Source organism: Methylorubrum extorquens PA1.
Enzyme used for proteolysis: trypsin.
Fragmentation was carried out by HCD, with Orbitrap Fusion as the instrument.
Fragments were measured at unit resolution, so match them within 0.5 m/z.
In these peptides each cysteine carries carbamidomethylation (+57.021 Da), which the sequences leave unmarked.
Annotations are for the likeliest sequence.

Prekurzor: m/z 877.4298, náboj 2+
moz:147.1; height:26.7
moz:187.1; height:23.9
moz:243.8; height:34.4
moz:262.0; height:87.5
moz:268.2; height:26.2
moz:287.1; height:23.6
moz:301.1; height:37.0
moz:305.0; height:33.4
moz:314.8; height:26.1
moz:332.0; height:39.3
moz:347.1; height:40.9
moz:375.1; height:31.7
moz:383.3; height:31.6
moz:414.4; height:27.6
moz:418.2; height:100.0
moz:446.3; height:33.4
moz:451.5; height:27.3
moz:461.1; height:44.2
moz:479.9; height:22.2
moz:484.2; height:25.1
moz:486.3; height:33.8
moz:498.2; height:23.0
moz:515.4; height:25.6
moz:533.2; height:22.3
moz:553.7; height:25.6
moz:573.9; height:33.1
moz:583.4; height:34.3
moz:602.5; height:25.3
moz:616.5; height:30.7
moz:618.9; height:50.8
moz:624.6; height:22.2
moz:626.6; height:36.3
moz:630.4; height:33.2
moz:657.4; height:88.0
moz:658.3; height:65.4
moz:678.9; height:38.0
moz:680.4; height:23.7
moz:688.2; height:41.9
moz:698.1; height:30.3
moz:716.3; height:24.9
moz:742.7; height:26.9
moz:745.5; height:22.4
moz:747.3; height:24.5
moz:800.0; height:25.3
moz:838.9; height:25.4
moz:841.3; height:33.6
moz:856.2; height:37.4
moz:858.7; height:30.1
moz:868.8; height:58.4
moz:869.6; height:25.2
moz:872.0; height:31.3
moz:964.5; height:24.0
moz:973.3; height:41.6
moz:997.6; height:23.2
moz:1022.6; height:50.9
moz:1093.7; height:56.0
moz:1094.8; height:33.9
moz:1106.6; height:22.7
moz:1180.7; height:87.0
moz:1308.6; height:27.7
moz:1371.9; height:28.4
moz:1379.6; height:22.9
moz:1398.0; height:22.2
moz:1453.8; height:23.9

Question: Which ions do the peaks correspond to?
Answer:
- 147.1: y1
- 332.0: y3
- 461.1: y4
- 747.3: y7
- 1022.6: y9
- 1093.7: y10
- 1180.7: y11
- 1308.6: y12
- 1379.6: y13
- 262.0: b3
- 375.1: b4
- 446.3: b5
- 187.1: b2-H2O
- 868.8: parent-H2O++
- 1094.8: y10 isotope

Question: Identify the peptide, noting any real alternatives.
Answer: FGGLAQSAFQQSAENAK
Confidence in the match: 99%
Lower-ranked matches: none

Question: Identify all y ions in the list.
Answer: y1, y3, y4, y7, y9, y10, y11, y12 and y13.

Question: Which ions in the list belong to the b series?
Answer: b3, b4 and b5.

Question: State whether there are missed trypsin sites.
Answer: The peptide contains none.